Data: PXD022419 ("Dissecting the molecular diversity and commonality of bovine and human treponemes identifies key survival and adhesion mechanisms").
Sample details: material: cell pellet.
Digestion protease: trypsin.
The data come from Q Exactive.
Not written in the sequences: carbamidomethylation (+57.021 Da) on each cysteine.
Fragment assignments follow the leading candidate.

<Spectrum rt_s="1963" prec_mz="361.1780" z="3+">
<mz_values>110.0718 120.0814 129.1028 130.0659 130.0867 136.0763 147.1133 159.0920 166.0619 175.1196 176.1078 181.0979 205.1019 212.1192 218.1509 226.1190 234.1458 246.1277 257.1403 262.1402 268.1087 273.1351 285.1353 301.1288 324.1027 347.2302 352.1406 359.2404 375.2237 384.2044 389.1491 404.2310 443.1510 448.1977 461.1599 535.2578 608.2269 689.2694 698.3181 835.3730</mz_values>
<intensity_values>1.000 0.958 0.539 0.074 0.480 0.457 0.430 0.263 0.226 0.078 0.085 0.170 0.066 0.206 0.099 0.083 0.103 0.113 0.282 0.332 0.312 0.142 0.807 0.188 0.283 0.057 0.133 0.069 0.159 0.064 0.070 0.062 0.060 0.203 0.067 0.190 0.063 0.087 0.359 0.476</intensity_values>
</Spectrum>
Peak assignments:
147.1133	y1
262.1402	y2
375.2237	y3
535.2578	y4
698.3181	y5
835.3730	y6
384.2044	b3
129.1028	y1-H2O
130.0867	y1-NH3
257.1403	int FH-CO
273.1351	int HY-CO
285.1353	int FH
301.1288	int HY
324.1027	int YC
389.1491	int CLD
448.1977	int FHY
461.1599	int HYC
608.2269	int FHYC
110.0718	imm. H
120.0814	imm. F
136.0763	imm. Y
Hits:
1. VFHYCLDK [99%]
PTMs: only the fixed ones; Formula: C50H72N12O13S; Error: +5.5 ppm; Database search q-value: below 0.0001; Residues whose order the peaks leave open: V1-F2